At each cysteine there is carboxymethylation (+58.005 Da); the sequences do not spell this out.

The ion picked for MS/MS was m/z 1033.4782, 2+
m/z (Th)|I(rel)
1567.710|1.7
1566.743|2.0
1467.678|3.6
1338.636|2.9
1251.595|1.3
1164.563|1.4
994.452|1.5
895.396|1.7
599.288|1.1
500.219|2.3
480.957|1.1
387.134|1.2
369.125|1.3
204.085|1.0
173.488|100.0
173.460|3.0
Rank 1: CPQLVESSGLVNEQYEGR, probability 90%
Calculated monoisotopic mass: 2064.9422 Da
Matched intensity: 16%
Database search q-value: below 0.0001
Observed mass: 2064.942 Da
Explained peaks:
| m/z | ion |
|---|---|
| 895.396 | y7 |
| 994.452 | y8 |
| 1164.563 | y10 |
| 1251.595 | y11 |
| 1338.636 | y12 |
| 1467.678 | y13 |
| 1566.743 | y14 |
| 387.134 | b3 |
| 500.219 | b4 |
| 599.288 | b5 |
| 369.125 | b3-H2O |

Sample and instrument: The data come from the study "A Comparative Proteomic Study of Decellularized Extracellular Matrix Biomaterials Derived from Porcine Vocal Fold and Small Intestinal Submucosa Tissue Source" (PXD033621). Biological source: Sus scrofa. Conditions of this sample: material: vocal fold; treatment: native (not decellularized). Digestion enzyme: trypsin. The experiment used Orbitrap Fusion as its mass spectrometer.